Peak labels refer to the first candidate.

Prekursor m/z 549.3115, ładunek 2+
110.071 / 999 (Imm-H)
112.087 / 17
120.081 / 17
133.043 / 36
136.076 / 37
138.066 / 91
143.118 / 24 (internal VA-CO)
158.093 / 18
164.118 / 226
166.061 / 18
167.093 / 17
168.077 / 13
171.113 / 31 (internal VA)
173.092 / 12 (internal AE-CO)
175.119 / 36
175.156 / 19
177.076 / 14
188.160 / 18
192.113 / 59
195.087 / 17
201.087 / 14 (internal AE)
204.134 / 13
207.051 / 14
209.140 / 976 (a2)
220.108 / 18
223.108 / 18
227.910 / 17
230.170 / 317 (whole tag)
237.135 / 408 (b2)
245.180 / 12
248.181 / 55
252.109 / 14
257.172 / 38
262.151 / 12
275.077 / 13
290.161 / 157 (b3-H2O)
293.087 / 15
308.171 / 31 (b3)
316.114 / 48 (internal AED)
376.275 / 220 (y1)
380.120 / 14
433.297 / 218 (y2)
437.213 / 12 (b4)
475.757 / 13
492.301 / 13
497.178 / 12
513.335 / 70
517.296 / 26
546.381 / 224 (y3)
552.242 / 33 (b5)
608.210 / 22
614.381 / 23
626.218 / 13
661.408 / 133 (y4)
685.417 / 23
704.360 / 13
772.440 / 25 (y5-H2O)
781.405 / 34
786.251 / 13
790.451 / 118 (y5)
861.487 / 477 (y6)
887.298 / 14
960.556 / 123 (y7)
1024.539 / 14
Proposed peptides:
- HVAEDLGK(tmt)	very high
Modified residues: a TMT 6/10/11-plex tag on K8
Calculated mass: 1096.6080 Da
Precursor mass error: +0.4 ppm
Share of listed intensity explained: 79%
Cleavages seen: 7 of 7
Protein's organism: Homo sapiens
Measured neutral mass: 1096.608 Da
Order not shown by the fragments: none

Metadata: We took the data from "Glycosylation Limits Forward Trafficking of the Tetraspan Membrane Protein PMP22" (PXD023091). Sample species: Homo sapiens. Sample conditions: strain: HEK293; material: cell lysate; treatment: anti-myc co-immunoprecipitation (PMP22 bait); extract: anti-myc immunoprecipitate; method: TMT 6-plex, MudPIT LC-MS/MS. Digestion was done with trypsin. Spectra were acquired by HCD fragmentation.